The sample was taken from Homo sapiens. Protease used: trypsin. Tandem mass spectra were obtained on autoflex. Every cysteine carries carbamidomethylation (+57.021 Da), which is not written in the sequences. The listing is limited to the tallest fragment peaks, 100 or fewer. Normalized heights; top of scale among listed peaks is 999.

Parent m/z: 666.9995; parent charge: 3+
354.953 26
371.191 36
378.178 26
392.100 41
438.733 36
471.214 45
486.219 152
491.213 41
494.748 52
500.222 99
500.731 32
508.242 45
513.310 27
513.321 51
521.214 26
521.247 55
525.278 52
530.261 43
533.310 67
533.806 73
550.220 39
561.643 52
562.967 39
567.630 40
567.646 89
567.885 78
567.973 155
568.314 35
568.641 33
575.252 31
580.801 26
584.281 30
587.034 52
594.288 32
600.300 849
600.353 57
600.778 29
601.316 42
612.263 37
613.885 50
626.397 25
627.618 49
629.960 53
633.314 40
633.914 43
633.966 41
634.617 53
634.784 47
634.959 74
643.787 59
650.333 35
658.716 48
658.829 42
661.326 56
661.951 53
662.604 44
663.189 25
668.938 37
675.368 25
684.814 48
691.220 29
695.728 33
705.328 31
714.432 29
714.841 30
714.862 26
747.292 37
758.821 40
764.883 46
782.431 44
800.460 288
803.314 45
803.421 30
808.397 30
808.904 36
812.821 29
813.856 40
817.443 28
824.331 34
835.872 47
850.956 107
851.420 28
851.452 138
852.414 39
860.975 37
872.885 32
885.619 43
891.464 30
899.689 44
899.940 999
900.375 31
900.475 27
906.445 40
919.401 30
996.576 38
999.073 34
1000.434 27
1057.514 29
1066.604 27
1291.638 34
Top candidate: TVPSSVHQS[+79.9663]PVSSLQPIR 99%
PTMs: phosphorylation on S9
Elemental formula: C83H140N25O30P
Mass error: -8.4 ppm
Cleavages seen: 9 of 17
Organism: Homo sapiens
Neutral mass: 1997.977 Da
Order taken from the database: T1-V2, S4-V6, Q8-S9, P10-V11, Q15-R18
Identified fragments:
| m/z | ion |
|---|---|
| 371.19 | int VPSS |
| 513.31 | y4 |
| 533.31 | y10-H3PO4 2+ |
| 600.30 | y16 3+ |
| 626.40 | y5 |
| 634.78 | b12-H2O 2+ |
| 643.79 | b12 2+ |
| 661.33 | p-NH3 3+ |
| 714.86 | y12 2+ |
| 800.46 | y7 |
| 850.96 | y16-H3PO4 2+ |
| 851.42 | y15 2+ |
| 851.45 | y16-H3PO4 2+ iso1 |
| 899.94 | y16 2+ |
| 900.48 | y17-H3PO4 2+ |
| 996.58 | y9 |
| 1291.64 | y11 |